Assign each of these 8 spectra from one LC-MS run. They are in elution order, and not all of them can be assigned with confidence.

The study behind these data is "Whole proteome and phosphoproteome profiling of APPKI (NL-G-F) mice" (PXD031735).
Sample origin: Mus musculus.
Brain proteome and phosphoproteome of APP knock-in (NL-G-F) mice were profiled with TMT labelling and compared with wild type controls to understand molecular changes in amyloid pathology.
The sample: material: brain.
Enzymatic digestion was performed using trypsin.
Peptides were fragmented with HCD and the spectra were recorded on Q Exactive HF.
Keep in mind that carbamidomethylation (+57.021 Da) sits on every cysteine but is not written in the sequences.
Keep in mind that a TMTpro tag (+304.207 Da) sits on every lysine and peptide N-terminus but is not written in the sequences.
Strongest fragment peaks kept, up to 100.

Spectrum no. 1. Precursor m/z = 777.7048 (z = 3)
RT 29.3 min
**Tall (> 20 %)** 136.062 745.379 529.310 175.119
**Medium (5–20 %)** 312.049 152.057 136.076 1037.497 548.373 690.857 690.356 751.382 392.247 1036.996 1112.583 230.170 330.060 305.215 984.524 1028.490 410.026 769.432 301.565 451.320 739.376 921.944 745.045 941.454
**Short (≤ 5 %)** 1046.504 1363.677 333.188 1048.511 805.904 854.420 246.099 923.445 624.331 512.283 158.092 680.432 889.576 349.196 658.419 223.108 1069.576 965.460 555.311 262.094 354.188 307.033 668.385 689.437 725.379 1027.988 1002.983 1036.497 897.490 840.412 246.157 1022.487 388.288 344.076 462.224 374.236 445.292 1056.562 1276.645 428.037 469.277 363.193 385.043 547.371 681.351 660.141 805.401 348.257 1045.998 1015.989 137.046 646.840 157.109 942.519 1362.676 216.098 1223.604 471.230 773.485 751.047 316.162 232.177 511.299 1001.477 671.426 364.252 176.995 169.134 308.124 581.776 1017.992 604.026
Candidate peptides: {"SYS[Phospho]TESYGASQTRPVSAR": "secure"}
Ion assignments:
y1 +R: 175.119
y2 +A: 246.157
y3 +S: 333.188
y5 +PV: 529.310
y12++: 646.840
y13++ +S: 690.356
y15++ +TE: 805.401
b1 +S: 392.247
b2 +Y: 555.311
y1-H2O: 157.109
y1-NH3: 158.092
y3-NH3: 316.162
y5-H2O: 511.299
y5-NH3: 512.283
y6-NH3: 668.385
y7-NH3: 769.432
y8-NH3: 897.490
y9-NH3: 984.524
y11-NH3: 1112.583
y13-NH3: 1362.676
y13-H2O++: 681.351
b3-H3PO4: 624.331
b4-H3PO4: 725.379
b5-H3PO4: 854.420
b6-H3PO4: 941.454
a1: 364.252
precursor-H3PO4+++: 745.045
GAS internal: 216.098
SYG internal: 308.124
imm Y: 136.076
cleaved tag: 305.215
y13++ 13C: 690.857
y15++ 13C: 805.904

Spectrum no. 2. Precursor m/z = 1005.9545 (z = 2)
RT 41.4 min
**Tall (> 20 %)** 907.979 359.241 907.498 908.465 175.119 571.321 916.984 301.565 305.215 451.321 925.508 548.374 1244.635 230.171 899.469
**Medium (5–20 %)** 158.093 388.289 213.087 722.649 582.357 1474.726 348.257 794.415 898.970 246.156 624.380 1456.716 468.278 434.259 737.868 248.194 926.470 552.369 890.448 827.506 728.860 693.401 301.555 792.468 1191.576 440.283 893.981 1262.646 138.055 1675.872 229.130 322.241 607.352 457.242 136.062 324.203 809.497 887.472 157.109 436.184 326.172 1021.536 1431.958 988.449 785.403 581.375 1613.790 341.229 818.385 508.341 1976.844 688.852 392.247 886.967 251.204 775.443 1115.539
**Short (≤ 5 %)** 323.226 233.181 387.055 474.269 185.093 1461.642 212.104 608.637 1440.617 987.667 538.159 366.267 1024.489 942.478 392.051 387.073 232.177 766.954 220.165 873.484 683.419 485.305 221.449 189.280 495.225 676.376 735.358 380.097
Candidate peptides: {"YRS[Phospho]VN[Deamidated]GGPGS[Phospho]PDLAR": "probable"}
Ion assignments:
y1 +R: 175.119
y2 +A: 246.156
y3 +L: 359.241
y4 +D: 474.269
y5 +P: 571.321
b1 +Y: 468.278
b2 +R: 624.380
b4 +S[Phospho]V: 890.448
y1-H2O: 157.109
y1-NH3: 158.093
y2-NH3: 229.130
y3-H2O: 341.229
y4-NH3: 457.242
y8-H3PO4: 794.415
y10-H3PO4: 908.465
b2-NH3: 607.352
b3-H3PO4: 693.401
b4-H3PO4: 792.468
b5-H3PO4: 907.498
b5-NH3: 988.449
b7-H3PO4: 1021.536
a1: 440.283
GGP internal: 212.104
PDL internal: 326.172
cleaved tag: 305.215

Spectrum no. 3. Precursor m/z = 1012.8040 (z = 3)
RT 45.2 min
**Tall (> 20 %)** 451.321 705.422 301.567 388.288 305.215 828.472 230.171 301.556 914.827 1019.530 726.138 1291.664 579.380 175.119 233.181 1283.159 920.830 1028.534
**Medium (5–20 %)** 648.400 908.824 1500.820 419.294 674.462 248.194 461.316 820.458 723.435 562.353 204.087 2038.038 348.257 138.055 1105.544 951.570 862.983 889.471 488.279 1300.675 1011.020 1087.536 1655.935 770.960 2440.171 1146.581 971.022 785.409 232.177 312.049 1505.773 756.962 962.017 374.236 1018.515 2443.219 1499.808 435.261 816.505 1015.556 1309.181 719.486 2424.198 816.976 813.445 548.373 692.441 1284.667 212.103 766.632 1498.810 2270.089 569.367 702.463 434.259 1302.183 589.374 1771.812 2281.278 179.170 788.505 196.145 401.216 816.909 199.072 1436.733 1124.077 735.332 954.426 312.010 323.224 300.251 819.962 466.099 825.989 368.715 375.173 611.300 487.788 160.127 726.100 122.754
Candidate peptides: {"RQINYKEDS[Phospho]ES[Phospho]DGS[Phospho]QK": "secure"}
Ion assignments:
y1 +K: 451.321
y2 +Q: 579.380
b1 +R: 461.316
b2 +Q: 589.374
b3 +I: 702.463
b4 +N: 816.505
b7++ +YKE: 770.960
b8 +D: 1655.935
b8++: 828.472
y2-NH3: 562.353
y3-H3PO4: 648.400
y4-H3PO4: 705.422
b8-NH3++: 819.962
b9-H3PO4++: 862.983
a3: 674.462
a4: 788.505
cleaved tag: 305.215

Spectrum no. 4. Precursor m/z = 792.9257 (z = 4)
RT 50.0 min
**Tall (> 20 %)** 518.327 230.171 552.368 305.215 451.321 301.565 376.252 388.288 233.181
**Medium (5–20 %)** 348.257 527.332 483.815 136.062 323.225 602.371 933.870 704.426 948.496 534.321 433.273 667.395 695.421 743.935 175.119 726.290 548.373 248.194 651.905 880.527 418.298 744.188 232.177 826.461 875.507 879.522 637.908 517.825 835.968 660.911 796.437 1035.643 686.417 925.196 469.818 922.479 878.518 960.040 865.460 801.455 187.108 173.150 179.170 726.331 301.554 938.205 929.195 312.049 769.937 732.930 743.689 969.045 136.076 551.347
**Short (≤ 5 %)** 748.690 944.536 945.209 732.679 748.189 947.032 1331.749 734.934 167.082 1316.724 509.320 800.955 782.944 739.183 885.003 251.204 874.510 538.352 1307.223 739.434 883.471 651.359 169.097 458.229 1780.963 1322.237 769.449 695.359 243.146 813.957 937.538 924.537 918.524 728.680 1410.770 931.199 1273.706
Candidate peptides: {"AGTKS[Phospho]PAVS[Phospho]PSKTSEDTK picked at isotope +1": "uncertain", "AGTKS[Phospho]PAVSPSKT[Phospho]SEDTK picked at isotope +1": "outside chance", "AGTKS[Phospho]PAVSPS[Phospho]KTSEDTK picked at isotope +1": "outside chance"}
These differ only in where the modification sits.
Ion assignments for the leading candidate:
y1 +K: 451.321
y2 +T: 552.368
y3 +D: 667.395
y4 +E: 796.437
y5 +S: 883.471
y9++: 800.955
b1 +A: 376.252
b2 +G: 433.273
b3 +T: 534.321
b4++ +K: 483.815
b7++ +S[Phospho]PA: 651.359
y5-H2O: 865.460
y11-H3PO4++: 885.003
y13-H3PO4++: 969.045
b5-H3PO4: 1035.643
b5-H3PO4++: 518.327
b7-H3PO4++: 602.371
b8-H3PO4++: 651.905
a1: 348.257
cleaved tag: 305.215
y9++ 13C: 801.455

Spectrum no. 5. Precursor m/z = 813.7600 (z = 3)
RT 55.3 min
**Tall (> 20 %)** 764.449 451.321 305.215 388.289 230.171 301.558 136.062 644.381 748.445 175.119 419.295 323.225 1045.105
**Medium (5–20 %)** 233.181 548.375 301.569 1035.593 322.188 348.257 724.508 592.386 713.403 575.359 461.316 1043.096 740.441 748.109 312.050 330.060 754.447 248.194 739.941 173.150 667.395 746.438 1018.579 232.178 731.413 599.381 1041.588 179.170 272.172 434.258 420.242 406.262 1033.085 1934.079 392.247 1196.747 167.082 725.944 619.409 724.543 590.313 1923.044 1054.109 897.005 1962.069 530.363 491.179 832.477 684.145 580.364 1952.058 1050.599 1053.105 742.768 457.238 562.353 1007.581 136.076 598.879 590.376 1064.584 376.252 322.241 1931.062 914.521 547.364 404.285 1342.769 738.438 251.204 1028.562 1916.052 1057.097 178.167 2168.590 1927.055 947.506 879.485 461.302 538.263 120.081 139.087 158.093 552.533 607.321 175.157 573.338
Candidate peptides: {"RNS[Phospho]SFS[Phospho]VKPSEK picked at isotope +1": "uncertain", "RNSS[Phospho]FS[Phospho]VKPSEK picked at isotope +1": "outside chance", "RNS[Phospho]S[Phospho]FSVKPSEK picked at isotope +1": "outside chance"}
These differ only in where the modification sits.
Ion assignments for the leading candidate:
y1 +K: 451.321
y2 +E: 580.364
y3 +S: 667.395
y4 +P: 764.449
y5 +K: 1196.747
y5++: 598.879
b1 +R: 461.316
b2 +N: 575.359
y2-H2O: 562.353
y4-H2O: 746.438
b3-H3PO4: 644.381
b4-H3PO4: 731.413
a2: 547.364
imm F: 120.081
cleaved tag: 305.215
y5++ 13C: 599.381

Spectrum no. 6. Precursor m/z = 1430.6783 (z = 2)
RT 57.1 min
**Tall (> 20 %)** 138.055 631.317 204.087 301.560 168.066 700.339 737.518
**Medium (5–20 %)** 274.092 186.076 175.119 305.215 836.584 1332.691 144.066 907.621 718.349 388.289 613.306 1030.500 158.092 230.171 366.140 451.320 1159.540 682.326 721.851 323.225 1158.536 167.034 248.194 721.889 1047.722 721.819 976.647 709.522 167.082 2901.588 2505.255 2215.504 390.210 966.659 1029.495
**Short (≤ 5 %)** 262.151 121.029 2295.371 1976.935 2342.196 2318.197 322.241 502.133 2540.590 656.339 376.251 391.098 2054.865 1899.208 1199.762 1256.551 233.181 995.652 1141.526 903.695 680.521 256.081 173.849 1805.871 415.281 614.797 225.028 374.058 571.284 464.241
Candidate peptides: {"KVAS[Phospho]VEEGDETLDS[Phospho]PGSQSR picked at isotope +1": "probable", "KVAS[Phospho]VEEGDET[Phospho]LDSPGSQSR picked at isotope +1": "outside chance"}
These differ only in where the modification sits.
Ion assignments for the leading candidate:
y1 +R: 175.119
y2 +S: 262.151
y3 +Q: 390.210
y6 +PGS: 631.317
b1 +K: 737.518
b2 +V: 836.584
b3 +A: 907.621
y1-NH3: 158.092
y6-H2O: 613.306
y7-H3PO4: 700.339
y10-H3PO4: 1029.495
y11-H3PO4: 1158.536
b4-H3PO4: 976.647
a1: 709.522
cleaved tag: 305.215
y10-H3PO4 13C: 1030.500
y11-H3PO4 13C: 1159.540

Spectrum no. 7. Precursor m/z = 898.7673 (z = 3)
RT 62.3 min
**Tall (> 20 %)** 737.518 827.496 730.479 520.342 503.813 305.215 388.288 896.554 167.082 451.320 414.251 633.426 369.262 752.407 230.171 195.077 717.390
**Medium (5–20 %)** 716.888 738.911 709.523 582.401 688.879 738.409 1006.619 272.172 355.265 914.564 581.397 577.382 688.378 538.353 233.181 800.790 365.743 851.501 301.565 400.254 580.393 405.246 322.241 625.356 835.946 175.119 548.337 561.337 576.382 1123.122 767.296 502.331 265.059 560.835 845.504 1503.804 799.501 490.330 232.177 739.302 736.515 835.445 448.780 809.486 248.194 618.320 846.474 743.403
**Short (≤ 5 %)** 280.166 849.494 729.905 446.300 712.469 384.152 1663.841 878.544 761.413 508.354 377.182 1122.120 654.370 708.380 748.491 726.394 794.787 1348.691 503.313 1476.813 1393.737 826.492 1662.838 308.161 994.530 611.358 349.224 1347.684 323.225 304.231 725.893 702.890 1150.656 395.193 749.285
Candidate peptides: unknown

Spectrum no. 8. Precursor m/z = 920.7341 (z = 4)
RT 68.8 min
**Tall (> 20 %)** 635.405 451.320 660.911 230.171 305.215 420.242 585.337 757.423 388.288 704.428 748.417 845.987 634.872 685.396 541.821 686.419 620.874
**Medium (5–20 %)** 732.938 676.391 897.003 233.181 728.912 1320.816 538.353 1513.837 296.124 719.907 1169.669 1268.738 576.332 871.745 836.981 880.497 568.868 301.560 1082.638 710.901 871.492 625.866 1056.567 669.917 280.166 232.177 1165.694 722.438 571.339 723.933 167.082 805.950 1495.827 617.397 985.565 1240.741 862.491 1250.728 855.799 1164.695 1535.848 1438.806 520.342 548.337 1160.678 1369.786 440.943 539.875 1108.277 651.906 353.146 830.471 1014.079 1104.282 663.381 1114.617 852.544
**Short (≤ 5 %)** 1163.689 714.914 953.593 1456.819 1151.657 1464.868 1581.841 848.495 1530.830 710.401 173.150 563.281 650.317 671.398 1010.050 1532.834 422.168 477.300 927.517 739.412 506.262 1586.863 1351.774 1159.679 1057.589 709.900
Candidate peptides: {"DKTESVTSGPLS[Phospho]PEGSPSKS[Phospho]PSK picked at isotope +1": "probable", "DKTESVTSGPLS[Phospho]PEGSPS[Phospho]KSPSK picked at isotope +1": "outside chance"}
These differ only in where the modification sits.
Ion assignments for the leading candidate:
y1 +K: 451.320
y2 +S: 538.353
y3 +P: 635.405
y7++: 709.900
b1 +D: 420.242
b2 +K: 852.544
b3 +T: 953.593
b3++: 477.300
b4 +E: 1082.638
b4++: 541.821
b5 +S: 1169.669
b5++: 585.337
b6 +V: 1268.738
b6++: 634.872
b7 +T: 1369.786
b7++: 685.396
b8 +S: 1456.819
b8++: 728.912
b9 +G: 1513.837
b9++: 757.423
b10++ +P: 805.950
b11++ +L: 862.491
y2-H2O: 520.342
y3-H2O: 617.397
y4-H3PO4: 704.428
y5-H3PO4++: 568.868
y7-H3PO4: 1320.816
y7-H3PO4++: 660.911
y9-H3PO4: 1464.868
y9-H3PO4++: 732.938
y11-H3PO4++: 845.987
b5-H2O: 1151.657
b5-H2O++: 576.332
b6-H2O: 1250.728
b6-H2O++: 625.866
b7-H2O: 1351.774
b7-H2O++: 676.391
b8-H2O: 1438.806
b8-H2O++: 719.907
b9-H2O: 1495.827
b9-H2O++: 748.417
b12-H3PO4++: 897.003
b14-H3PO4++: 1010.050
a6: 1240.741
cleaved tag: 305.215
y7++ 13C: 710.401